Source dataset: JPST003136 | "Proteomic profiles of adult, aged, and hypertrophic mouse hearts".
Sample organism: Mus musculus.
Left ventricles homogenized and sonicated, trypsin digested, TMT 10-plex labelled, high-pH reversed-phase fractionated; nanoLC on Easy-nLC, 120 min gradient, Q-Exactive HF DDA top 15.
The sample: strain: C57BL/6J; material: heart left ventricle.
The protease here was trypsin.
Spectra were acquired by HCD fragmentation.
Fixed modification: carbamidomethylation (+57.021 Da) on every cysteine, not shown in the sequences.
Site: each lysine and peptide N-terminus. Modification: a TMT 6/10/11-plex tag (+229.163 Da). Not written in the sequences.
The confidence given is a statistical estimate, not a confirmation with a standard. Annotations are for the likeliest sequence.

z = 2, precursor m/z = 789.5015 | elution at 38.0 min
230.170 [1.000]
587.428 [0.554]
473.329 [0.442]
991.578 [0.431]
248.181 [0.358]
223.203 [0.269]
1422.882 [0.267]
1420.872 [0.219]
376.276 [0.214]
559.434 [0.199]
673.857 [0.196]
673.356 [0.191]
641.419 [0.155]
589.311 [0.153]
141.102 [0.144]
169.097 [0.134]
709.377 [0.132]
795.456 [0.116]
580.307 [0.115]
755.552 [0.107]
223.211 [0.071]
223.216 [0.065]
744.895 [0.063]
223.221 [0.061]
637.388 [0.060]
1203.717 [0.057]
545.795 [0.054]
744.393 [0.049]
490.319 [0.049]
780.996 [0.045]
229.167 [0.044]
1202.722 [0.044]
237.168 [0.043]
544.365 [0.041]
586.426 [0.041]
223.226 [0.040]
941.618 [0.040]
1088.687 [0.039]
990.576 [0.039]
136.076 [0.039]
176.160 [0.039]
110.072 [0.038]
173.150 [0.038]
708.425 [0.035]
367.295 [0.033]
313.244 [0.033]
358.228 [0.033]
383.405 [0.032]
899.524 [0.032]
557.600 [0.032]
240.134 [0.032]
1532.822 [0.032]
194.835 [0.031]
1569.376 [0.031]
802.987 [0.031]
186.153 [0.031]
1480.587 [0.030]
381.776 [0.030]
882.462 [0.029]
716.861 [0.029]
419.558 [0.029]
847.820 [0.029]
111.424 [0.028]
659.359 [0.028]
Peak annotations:
y1 +K 376.276
y2 +N 490.319
y3 +F 637.388
y4 +A 708.425
y5 +S 795.456
y7 +PV 991.578
b1 +K 587.428
b5 941.618
b6 +F 1088.687
b7 +N 1202.722
a1 559.434
a3 755.552
precursor-NH3++ 780.996
cleaved tag 230.170
b7 isotope 1203.717
Best hit: KPVSAFNK, 99%
Mods: only the fixed ones
Chemical formula: C65[13C]12H127N14[15N]3O17
Explained intensity: 42%
Bonds covered: 6 of 7
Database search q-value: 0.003
Species: Mus musculus
Observed mass: 1576.988 Da